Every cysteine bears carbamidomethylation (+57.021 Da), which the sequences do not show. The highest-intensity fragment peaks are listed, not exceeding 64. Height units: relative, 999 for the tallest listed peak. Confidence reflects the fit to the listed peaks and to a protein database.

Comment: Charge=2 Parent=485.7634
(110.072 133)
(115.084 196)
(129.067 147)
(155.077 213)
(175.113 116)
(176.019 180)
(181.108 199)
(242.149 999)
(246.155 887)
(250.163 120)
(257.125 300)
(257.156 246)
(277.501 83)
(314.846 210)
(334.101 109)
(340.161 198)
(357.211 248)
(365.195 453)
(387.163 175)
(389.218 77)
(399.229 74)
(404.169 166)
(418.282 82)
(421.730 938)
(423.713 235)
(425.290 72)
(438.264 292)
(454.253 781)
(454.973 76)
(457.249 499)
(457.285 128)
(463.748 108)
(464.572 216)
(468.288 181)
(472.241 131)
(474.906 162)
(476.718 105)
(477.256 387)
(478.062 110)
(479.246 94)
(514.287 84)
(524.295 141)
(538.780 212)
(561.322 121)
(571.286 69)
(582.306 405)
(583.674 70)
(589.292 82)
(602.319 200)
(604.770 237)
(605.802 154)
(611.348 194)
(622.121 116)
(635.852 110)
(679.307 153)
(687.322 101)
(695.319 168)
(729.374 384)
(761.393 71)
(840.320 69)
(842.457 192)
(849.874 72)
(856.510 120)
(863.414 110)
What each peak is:
110.072,Imm-H
129.067,b2
242.149,b3
246.155,y2
365.195,y6(2+)
389.218,b4
421.730,y7(2+)
454.253,y4
457.249,y8(2+)
477.256,precursor-17(2+)
571.286,b6-17
582.306,y5
729.374,y6
842.457,y7
Sequence: GALFQAHAR [confident]
Elemental formula: C43H67N15O11
Monoisotopic mass: 969.5144 Da
Intensity explained: 46%
Cleavages seen: 6 of 8
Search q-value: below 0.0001
Order taken from the database: A6-H7, A8-R9

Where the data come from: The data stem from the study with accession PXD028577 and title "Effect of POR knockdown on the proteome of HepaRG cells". Sample species: Homo sapiens. Experimental condition: strain: HepaRG; material: differentiated HepaRG cells; genotype: vector control. Proteins were digested with trypsin. For these measurements the instrument was 6550 iFunnel Q-TOF LC/MS.